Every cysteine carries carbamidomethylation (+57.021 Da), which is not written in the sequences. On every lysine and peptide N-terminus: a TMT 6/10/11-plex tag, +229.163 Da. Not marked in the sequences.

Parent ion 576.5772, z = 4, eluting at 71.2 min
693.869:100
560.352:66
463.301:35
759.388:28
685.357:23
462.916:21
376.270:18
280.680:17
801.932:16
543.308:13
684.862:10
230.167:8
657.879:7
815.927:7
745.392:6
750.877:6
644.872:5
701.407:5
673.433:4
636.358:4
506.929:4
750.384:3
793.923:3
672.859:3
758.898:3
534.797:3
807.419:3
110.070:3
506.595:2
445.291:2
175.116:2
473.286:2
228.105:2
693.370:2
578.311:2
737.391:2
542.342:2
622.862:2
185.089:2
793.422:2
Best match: RSLDRLDSVDMLLPSK
Reliability: 99%
Mods: only the fixed ones; Chemical formula: C94[13C]8H177N25[15N]2O30S; Calculated mass: 2302.3084 Da; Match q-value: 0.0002; Residues whose order the peaks leave open: R1-D4, R5-D7, S8-V9
Peak labels: int PS at 185.089 | intact tag at 230.167 | y3²⁺ at 280.680 | y1 at 376.270 | y2-H2O at 445.291 | b10³⁺ at 462.916 | y2 at 463.301 | b11³⁺ at 506.595 | b11³⁺ isotope at 506.929 | b7-NH3²⁺ at 534.797 | y3-H2O at 542.342 | b7²⁺ at 543.308 | y3 at 560.352 | b8-NH3²⁺ at 578.311 | b9²⁺ at 636.358 | y4 at 673.433 | b10-H2O²⁺ at 684.862 | b10-NH3²⁺ at 685.357 | b10²⁺ at 693.869 | b4 at 701.407 | b11-H2O²⁺ at 750.384 | b11-NH3²⁺ at 750.877 | b11²⁺ at 759.388 | b12-NH3²⁺ at 807.419 | b12²⁺ at 815.927

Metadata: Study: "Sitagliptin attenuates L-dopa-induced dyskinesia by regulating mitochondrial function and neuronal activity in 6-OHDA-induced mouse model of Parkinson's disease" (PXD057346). In terms of species, the sample is from Mus musculus. The study tests whether sitagliptin, an antidiabetic drug, reduces L-dopa-induced dyskinesia in a mouse model of Parkinson's disease made by unilateral 6-OHDA lesion. Lesioned mice received L-dopa with vehicle or with sitagliptin for 11 days, and striatal proteomes were compared by TMT 11-plex labelling with high-pH fractionation. enzyme=trypsin. The mass spectrometer used was Orbitrap Exploris 240, with HCD as the fragmentation method.